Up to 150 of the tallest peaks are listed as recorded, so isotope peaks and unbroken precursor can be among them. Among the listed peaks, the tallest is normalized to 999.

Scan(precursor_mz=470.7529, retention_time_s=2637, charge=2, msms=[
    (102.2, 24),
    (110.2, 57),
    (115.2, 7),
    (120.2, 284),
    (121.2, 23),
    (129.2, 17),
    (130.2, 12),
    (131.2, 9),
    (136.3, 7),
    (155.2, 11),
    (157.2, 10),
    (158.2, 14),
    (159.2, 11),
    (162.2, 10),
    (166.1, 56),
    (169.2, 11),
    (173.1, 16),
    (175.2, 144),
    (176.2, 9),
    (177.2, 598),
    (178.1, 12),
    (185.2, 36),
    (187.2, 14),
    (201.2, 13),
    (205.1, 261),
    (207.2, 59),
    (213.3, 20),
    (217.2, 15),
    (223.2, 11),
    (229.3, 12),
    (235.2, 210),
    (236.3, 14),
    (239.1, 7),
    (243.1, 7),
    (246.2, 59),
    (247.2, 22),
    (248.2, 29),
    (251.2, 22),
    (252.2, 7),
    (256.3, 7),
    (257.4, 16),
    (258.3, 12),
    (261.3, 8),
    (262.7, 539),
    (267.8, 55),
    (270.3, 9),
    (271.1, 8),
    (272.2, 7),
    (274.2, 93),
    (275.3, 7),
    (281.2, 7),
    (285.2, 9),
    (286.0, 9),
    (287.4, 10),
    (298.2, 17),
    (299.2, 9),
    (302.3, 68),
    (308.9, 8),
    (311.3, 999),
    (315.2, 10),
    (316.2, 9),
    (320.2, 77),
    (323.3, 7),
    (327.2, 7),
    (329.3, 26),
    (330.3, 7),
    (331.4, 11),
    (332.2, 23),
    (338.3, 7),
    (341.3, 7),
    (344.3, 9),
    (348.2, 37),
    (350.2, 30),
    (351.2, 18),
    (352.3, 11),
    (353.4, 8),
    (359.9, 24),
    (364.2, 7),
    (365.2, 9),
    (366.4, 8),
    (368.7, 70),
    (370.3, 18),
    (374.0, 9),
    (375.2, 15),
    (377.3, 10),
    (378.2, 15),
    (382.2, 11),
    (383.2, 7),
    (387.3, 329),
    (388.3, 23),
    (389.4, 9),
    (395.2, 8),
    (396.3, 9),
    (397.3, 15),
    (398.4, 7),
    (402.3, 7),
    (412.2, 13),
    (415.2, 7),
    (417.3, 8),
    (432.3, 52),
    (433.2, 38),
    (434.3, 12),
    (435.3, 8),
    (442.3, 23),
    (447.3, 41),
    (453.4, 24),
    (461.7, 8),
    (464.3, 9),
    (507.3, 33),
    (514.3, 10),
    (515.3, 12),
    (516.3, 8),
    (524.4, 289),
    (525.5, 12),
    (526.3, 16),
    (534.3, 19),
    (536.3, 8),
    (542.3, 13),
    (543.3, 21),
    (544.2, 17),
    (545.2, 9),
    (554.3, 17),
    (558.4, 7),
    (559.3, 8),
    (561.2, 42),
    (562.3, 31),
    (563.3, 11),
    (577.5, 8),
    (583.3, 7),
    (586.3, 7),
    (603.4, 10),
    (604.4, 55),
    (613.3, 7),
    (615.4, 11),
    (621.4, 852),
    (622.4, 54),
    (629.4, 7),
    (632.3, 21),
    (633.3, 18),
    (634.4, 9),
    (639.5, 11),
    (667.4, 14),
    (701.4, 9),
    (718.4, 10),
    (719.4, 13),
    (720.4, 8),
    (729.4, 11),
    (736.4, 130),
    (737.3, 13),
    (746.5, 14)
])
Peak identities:
imm H 110.2
imm F 120.2
y1 175.2
a2 177.2
b2 205.1
y4^2+ 262.7
y2 274.2
y5^2+ 311.3
b3 320.2
y6^2+ 368.7
y3 387.3
y3 isotope 388.3
y7^2+ 442.3
y4-NH3 507.3
y4 524.4
y4 isotope 525.5
y5-NH3 604.4
y5 621.4
y5 isotope 622.4
y6 736.4
y6 isotope 737.3
Best hit: GFDPHLVR
Match confidence: 0.99
Other contenders: none
Molecular formula: C43H65N13O11; Mass error: -1.5 ppm; Intensity explained: 70%; Cleavages seen: 7 of 7; Neutral mass: 939.491 Da; Residues the ladder does not order: none

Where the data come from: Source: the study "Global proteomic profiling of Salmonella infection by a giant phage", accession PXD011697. Recorded for this sample: organism: Salmonella enterica serovar Typhimurium; material: cells; medium: M9CA medium with glucose. Peptides were produced with trypsin as the protease. Mass spectrometer: Orbitrap Fusion Lumos. Fragment masses are of low resolution, good to about 0.5 m/z.